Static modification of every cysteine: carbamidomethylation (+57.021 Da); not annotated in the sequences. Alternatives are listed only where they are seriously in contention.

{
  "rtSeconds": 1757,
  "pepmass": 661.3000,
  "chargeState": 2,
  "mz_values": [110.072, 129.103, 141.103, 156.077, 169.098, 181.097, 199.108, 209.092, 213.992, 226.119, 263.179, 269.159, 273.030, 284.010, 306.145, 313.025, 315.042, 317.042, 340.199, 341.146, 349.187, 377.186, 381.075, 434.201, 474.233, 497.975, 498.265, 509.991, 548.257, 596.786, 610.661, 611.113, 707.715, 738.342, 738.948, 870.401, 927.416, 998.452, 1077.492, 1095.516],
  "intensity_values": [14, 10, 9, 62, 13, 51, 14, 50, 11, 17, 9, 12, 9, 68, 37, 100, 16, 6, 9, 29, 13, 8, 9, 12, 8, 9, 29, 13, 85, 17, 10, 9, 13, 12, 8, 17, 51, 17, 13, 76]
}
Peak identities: 156.077 is y1 +H | 269.159 is y2 +L | 340.199 is y3 +A | 498.265 is y5 +GT | 870.401 is y8 +DQE | 927.416 is y9 +G | 998.452 is y10 +A | 1095.516 is y11 +P | 548.257 is y11^2+ | 596.786 is y12^2+ +P | 738.342 is y7-NH3 | 1077.492 is y11-H2O | 209.092 is b2-H2O | 306.145 is b3-H2O | 377.186 is b4-H2O | 434.201 is b5-H2O | 199.108 is a2 | 141.103 is int PA-CO | 169.098 is int PA | 226.119 is int PAG | 341.146 is int PAGD | 110.072 is imm H
Match: EPPAGDQEGTALH (prob. 0.90)
Mods: none | Calculated mass: 1320.5946 Da | Error: -6.9 ppm | Backbone bonds with an ion: 9 of 12 | From protein: Synaptosomal-associated protein 47 (SNAP47, Q5SQN1) | Taxon: Homo sapiens | Observed mass: 1320.585 Da | Order taken from the database: D6-E8, G9-T10

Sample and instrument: In terms of species, the sample is from Homo sapiens. Acquired with HCD fragmentation.